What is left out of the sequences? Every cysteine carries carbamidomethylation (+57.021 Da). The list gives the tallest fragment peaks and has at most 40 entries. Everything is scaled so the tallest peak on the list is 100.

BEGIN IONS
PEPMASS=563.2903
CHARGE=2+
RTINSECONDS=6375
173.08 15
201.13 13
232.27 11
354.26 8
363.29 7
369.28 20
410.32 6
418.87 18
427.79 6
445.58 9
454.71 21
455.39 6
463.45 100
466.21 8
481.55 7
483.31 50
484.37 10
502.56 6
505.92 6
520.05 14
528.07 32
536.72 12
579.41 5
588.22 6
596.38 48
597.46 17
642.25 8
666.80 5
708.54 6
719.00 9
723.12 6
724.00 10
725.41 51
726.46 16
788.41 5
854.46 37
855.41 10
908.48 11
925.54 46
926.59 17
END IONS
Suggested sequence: SLAEELNHGR
Posterior probability: 99%
Other contenders: -
Mods: none | Formula: C46H76N16O17 | Theoretical neutral mass: 1124.5574 Da | Precursor error: +7.6 ppm | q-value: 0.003 | Species: Homo sapiens | Specificity: one end was not made by the enzyme | Order taken from the database: G9-R10
Fragment assignments:
mz,ion
173.08,a2
201.13,b2
232.27,y2
354.26,y6-H2O²⁺
363.29,y6²⁺
369.28,y3
418.87,y7-H2O²⁺
427.79,y7²⁺
463.45,y8²⁺
466.21,y4-NH3
483.31,y4
484.37,y4 iso1
520.05,y9²⁺
579.41,y5-NH3
596.38,y5
597.46,y5 iso1
708.54,y6-NH3
725.41,y6
726.46,y6 iso1
854.46,y7
855.41,y7 iso1
908.48,y8-NH3
925.54,y8
926.59,y8 iso1

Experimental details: The sample comes from Homo sapiens. OCT-embedded testis decellularized; ECM solubilized in urea/thiourea/CHAPS/Zwittergent, FASP tryptic digestion, C18 StageTip desalting; nanoLC (EasyLC) on LTQ-Orbitrap, label-free MaxQuant LFQ quantification. Recorded for this sample: material: testis decellularized extracellular matrix; clinical group: idiopathic non-obstructive azoospermia; extract: urea/thiourea/CHAPS/Zwittergent solubilized ECM proteins, tryptic FASP digest. Proteins were proteolysed with trypsin. Spectra were acquired on LTQ Orbitrap. MS2 resolution: low (0.5 m/z tolerance).